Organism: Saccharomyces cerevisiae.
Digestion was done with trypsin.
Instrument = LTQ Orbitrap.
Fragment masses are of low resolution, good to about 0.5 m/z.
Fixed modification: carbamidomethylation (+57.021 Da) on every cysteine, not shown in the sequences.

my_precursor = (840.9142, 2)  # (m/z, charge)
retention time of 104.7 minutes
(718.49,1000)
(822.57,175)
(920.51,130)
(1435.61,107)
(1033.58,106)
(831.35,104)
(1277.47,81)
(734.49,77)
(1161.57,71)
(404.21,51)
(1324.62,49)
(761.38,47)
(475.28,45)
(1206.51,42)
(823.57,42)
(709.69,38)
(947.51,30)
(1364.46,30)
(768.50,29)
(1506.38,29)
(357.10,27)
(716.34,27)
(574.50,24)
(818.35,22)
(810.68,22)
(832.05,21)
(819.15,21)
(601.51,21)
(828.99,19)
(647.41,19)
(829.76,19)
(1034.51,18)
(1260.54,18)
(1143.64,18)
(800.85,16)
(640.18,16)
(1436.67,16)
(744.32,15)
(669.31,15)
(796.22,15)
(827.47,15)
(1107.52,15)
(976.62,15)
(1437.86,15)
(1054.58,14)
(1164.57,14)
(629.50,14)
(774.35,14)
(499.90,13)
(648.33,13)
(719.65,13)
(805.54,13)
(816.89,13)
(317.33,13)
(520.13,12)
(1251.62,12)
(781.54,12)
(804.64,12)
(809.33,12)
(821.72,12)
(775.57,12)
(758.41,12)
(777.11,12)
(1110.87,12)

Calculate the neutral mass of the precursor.
1679.814 Da, the result of (m/z minus 1.00728) times 2.

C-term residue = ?
That is arginine (R).

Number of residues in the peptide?
Residue count: 14.

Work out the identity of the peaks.
920.51: y8 | 1435.61: b12 | 1033.58: y9 | 1277.47: b10 | 734.49: y7 | 1161.57: y10 | 404.21: y4 | 1324.62: y11 | 761.38: b6 | 475.28: y5 | 1206.51: b9 | 947.51: b7 | 1364.46: b11 | 357.10: b3 | 716.34: y7-H2O | 574.50: y6 | 832.05: p-H2O²⁺ | 1034.51: y9 iso1 | 1436.67: b12 iso1

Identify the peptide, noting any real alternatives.
NELYQLWCVASAAR
Chance of being right: 0.99